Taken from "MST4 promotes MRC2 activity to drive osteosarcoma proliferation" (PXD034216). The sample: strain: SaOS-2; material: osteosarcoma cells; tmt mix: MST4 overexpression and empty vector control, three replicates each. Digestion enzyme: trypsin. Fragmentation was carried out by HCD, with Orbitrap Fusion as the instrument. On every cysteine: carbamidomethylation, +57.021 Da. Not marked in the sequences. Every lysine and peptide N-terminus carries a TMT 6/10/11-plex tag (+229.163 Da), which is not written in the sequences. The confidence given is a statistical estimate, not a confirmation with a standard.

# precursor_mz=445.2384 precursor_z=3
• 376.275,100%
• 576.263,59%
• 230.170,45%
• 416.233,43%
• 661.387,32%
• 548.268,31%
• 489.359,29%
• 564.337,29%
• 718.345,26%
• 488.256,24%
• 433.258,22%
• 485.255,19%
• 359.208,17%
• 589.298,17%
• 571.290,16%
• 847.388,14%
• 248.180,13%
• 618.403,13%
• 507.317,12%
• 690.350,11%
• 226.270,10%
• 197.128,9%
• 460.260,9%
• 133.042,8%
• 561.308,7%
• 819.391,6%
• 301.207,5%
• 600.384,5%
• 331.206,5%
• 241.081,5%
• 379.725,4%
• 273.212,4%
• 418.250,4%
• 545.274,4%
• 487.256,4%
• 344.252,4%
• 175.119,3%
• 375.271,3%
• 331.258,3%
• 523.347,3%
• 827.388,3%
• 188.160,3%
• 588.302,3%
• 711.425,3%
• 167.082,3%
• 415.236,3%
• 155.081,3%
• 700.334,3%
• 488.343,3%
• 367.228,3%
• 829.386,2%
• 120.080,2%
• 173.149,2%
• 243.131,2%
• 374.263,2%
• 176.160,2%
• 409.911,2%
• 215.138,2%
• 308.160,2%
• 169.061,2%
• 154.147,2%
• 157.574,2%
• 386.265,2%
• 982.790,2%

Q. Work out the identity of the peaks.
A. 376.275 = y1 +K | 507.317 = y2 +M | 564.337 = y3 +G | 661.387 = y4 +P | 379.725 = y5++ +P | 301.207 = b1 +A | 416.233 = b2 +D | 576.263 = b3 +C | 827.388 = b6 +PPG | 273.212 = a1 | 548.268 = a3 | 155.081 = internal PG | 133.042 = imm. C(cam) | 230.170 = tag ion

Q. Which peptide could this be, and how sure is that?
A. ADCPPGMK (99%)

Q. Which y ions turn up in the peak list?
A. y1, y2, y3, y4 and y5.

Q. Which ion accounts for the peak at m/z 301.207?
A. For m/z 301.207, the assignment is b1: the first residue (A), charge 1+.

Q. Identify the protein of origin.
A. FHF complex subunit HOOK interacting protein 2A (FHIP2A, Q5W0V3), residues 97 to 104.

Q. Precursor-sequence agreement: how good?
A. The calculated value is m/z 445.2385, and the resulting error is -0.2 ppm.